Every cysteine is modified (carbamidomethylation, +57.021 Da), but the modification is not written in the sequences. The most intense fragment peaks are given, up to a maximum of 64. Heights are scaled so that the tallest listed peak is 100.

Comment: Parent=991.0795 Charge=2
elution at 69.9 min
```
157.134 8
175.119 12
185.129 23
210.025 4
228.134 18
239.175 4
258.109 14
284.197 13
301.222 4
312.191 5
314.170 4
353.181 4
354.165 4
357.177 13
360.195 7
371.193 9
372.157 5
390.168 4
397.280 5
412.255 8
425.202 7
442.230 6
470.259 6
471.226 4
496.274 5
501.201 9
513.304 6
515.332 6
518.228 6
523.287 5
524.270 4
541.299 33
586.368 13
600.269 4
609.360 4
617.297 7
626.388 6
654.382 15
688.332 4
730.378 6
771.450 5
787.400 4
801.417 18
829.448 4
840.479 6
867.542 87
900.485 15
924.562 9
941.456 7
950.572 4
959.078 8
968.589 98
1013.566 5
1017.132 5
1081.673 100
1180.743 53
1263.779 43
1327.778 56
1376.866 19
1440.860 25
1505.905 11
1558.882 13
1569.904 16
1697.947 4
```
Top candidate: ALVQEIM[Oxidation]VITPAIANLIR (99%)
Chemical formula: C89H157N23O25S | Intensity explained: 86% | Bond coverage: 12 of 17 | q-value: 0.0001 | Protein match: Twitching motility protein (pilT, P74463) | Residues: 286-303 | Taxon: Synechocystis sp. | Measured neutral mass: 1980.144 Da
Peak annotations:
ion	m/z
y1	175.12
y4	515.33
y5	586.37
y8	867.54
y9	968.59
y10	1081.67
y11	1180.74
y12	1327.78
y13	1440.86
y14	1569.90
b2	185.13
b3	284.20
b4	412.26
b5	541.30
b6	654.38
b7	801.42
b8	900.49
b9	1013.57
y9-H2O	950.57
y12-CH4SO	1263.78
y13-CH4SO	1376.87
y14-CH4SO	1505.91
y15-H2O^2+	840.48
b5-H2O	523.29
b5-NH3	524.27
a2	157.13
a5	513.30
a6	626.39
prec-CH4SO^2+	959.08
int(VQ)	228.13
int(QE)	258.11
int(ITP)	312.19
int(QEI-H2O)	353.18
int(VQE)	357.18
int(IM[Oxidation]V)	360.20
int(QEI)	371.19
int(EIM[Oxidation]-H2O)	372.16
int(EIM[Oxidation])	390.17
int(LVQE)	470.26
int(QEIM[Oxidation])	518.23

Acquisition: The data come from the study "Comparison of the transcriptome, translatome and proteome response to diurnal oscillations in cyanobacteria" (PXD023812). Origin (species): Synechocystis sp. PCC 6803 substr. GT-I. Bead-beating lysis in 8 M urea/TEAB, DTT/CAA reduction-alkylation, Lys-C then trypsin digestion, C18 Sep-Pak cleanup; nanoLC on 50 cm C18 column, 90 min gradient, Q Exactive HF data-dependent Top 8 acquisition. Experimental condition: strain: PCC 6803 substrain GT-I; material: cells; medium: BG-11; setting: turbidostat photobioreactor, artificial day-night light regime, 7% CO2. Protease used: trypsin. Spectra were acquired by HCD fragmentation; the instrument was Q Exactive HF.